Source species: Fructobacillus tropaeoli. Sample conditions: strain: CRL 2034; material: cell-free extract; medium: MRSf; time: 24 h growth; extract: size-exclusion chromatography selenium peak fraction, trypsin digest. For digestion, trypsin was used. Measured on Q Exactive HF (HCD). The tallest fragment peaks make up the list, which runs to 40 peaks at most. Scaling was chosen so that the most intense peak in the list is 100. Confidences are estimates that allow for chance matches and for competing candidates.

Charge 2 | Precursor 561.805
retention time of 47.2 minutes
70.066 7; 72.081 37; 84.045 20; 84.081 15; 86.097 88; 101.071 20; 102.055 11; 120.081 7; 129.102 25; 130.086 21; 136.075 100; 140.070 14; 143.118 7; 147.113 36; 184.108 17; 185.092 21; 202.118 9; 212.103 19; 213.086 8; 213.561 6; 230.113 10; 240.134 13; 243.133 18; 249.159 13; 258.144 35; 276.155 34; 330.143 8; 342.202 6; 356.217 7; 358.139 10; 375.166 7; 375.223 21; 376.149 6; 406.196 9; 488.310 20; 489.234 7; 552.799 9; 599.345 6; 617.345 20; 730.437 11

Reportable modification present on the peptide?
No reportable modification.

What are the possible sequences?
QTYLELVEK 99%

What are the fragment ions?
72.081 imm(V) | 84.045 imm(E-H2O) | 84.081 imm(K-NH3) | 86.097 imm(L/I) | 101.071 a1 | 102.055 imm(E) | 129.102 y1-H2O | 130.086 y1-NH3 | 136.075 imm(Y) | 147.113 y1 | 202.118 a2 | 212.103 b2-H2O | 213.086 b2-NH3 | 230.113 b2 | 243.133 LE internal | 258.144 y2-H2O | 276.155 y2 | 342.202 ELV internal | 356.217 LEL internal | 375.166 b3-H2O | 375.223 y3 | 376.149 b3-NH3 | 406.196 YLE internal | 488.310 y4 | 489.234 b4-NH3 | 552.799 precursor-H2O²⁺ | 599.345 y5-H2O | 617.345 y5 | 730.437 y6

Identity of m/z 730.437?
The peak at m/z 730.437 belongs to y6, i.e. the last 6 residues (LELVEK), charge 1+.

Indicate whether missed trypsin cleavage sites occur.
No missed cleavages.

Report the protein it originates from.
Thymidylate kinase (tmk, A0A3F3HCI9), residues 172 to 180.